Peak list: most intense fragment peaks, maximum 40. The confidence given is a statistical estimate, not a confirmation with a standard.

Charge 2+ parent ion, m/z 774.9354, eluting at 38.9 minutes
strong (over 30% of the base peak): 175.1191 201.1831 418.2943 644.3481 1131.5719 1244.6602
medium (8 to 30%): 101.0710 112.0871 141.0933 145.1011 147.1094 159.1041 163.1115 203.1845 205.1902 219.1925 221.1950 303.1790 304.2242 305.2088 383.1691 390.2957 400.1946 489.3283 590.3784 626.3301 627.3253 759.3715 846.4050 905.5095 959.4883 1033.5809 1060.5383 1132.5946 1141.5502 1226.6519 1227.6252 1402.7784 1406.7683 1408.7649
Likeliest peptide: [+304.2054]-LATLSDQVNQR, secure
Mods: an iTRAQ 8-plex tag on the N-terminus; Chemical formula: C58[13C]7H113N20[15N]O22; Error: -0.8 ppm; Explained intensity: 54%; Backbone bonds with an ion: 9 of 10; Stretches of unproven order: V8-N9
Fragment assignments:
101.0710 Q immonium
112.0871 R-NH3 immonium
175.1191 y1
303.1790 y2
390.2957 a1
400.1946 y3-NH3
418.2943 b1
489.3283 b2
590.3784 b3
627.3253 y5-NH3
644.3481 y5
759.3715 y6
846.4050 y7
905.5095 b6
959.4883 y8
1033.5809 b7
1060.5383 y9
1131.5719 y10

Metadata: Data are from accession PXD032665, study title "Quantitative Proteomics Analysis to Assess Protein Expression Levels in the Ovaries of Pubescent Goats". Biological source: Capra hircus. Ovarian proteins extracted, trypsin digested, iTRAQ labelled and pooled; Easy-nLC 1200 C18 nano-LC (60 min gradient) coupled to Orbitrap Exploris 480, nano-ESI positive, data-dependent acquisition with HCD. Conditions of this sample: strain: Anhui white goat; material: ovary; itraq mix: prepubertal and pubertal ovaries. The digesting enzyme was trypsin.